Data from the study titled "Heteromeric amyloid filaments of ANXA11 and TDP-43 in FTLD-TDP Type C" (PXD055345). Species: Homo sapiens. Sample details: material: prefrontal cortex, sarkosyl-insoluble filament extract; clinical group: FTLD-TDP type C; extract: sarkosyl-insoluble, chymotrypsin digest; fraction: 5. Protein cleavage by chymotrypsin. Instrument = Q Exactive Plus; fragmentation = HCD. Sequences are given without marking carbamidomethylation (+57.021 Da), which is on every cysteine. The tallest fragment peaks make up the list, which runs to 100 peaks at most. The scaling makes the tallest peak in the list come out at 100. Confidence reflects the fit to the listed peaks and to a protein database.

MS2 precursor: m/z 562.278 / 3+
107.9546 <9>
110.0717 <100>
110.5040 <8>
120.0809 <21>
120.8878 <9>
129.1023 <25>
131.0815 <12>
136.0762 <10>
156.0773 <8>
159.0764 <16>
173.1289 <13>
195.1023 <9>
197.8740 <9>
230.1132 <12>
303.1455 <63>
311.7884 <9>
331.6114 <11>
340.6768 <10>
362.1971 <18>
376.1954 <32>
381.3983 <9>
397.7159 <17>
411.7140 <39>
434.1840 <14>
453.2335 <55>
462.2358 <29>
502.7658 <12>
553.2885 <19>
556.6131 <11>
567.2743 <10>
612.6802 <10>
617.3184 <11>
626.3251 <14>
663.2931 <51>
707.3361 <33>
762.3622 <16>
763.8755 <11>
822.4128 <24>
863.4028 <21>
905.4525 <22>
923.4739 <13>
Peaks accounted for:
303.1455  y2
434.1840  y3
663.2931  y5
762.3622  y6
863.4028  y7
707.3361  y12++
763.8755  y13++
159.0764  b2
340.6768  b6++
376.1954  b7++
822.4128  b8
411.7140  b8++
923.4739  b9
462.2358  b9++
626.3251  b12++
905.4525  b9-H2O
453.2335  b9-H2O++
502.7658  b10-H2O++
553.2885  b11-H2O++
617.3184  b12-H2O++
131.0815  a2
230.1132  int(TQ)
110.0717  immonium H
120.0809  immonium F
Sequences that fit:
#1 TGLHRDAATVTQMHF | very strong
Mods: none; Formula: C72H113N23O22S; Calculated mass: 1683.8151 Da; Explained intensity: 77%; Cleavages seen: 9 of 14; Protein's organism: Homo sapiens